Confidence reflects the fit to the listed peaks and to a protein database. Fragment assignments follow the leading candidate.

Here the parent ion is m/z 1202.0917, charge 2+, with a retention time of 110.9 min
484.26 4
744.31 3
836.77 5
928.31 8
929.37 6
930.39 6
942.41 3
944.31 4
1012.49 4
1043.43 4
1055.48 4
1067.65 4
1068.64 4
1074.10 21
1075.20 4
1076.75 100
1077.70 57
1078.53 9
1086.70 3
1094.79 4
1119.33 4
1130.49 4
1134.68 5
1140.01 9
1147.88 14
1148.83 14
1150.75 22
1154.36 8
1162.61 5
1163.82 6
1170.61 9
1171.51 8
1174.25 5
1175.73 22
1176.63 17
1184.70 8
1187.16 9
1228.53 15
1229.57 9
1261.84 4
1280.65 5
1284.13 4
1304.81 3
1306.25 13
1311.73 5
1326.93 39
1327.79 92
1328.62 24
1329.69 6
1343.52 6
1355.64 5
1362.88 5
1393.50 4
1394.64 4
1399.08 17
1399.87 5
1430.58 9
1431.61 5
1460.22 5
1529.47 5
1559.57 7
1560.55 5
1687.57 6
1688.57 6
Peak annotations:
mz,ion
744.31,y6
1228.53,y10
1430.58,y12 +SD
1559.57,y13 +E
1175.73,b11
484.26,b5-H2O
1043.43,b10-NH3
1176.63,b11 isotope
1229.57,y10 isotope
1431.61,y12 isotope
1560.55,y13 isotope
Best candidate: VTSTLTIKESDWLGQSMFTCR (confidence 0.90)
PTMs: none
Theoretical neutral mass: 2402.1610 Da
Share of listed intensity explained: 14%
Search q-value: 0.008
From protein: Immunoglobulin heavy constant mu (IGHM, P01871)
Residues: 178-198
Neutral mass: 2402.169 Da
Residues the ladder does not order: V1-K8, S10-D11, W12-Q15, S16-R21

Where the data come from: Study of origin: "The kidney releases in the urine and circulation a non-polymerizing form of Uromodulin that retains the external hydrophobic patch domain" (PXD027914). Sample from Homo sapiens. The sample: method: Orbitrap Fusion Lumos, trypsin digest, CID. The digestion used trypsin. How were the ions fragmented? By CID. The fragment scans are low resolution (about ±0.5 m/z).